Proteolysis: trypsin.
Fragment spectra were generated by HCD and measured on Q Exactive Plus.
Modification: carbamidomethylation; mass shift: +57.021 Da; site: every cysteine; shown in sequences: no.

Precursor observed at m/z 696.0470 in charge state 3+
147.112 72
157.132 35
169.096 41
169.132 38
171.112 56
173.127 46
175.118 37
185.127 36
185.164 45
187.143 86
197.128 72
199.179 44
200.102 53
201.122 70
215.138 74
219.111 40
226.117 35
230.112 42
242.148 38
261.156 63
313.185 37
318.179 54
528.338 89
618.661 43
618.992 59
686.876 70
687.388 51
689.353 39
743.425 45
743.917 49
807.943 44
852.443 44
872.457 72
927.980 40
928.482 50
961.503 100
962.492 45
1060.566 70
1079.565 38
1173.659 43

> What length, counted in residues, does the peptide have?
Residues: 19.

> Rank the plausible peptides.
LTQEELAQLVGASRETVNK
ID confidence: probable

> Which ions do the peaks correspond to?
y1 147.112, y2 261.156, y9 961.503, y10 1060.566, y11 1173.659, y13++ 686.876, y14++ 743.425, y15++ 807.943, y16++ 872.457, b2 215.138, y17-NH3++ 927.980, b2-H2O 197.128, a2 187.143, int(LA-CO) 157.132, int(TV-CO) 173.127, int(LA) 185.127, int(AQ) 200.102, int(TV) 201.122, int(TQ) 230.112, int(QL) 242.148, int(LAQ) 313.185, y17-NH3++ isotope 928.482

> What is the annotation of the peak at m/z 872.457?
The ion at m/z 872.457 is y16++, corresponding to the last 16 residues (EELAQLVGASRETVNK), charge 2+.

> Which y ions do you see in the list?
y1, y2, y9, y10, y11, y13, y14, y15 and y16.

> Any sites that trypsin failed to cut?
1 found, after R14.

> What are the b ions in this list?
b2.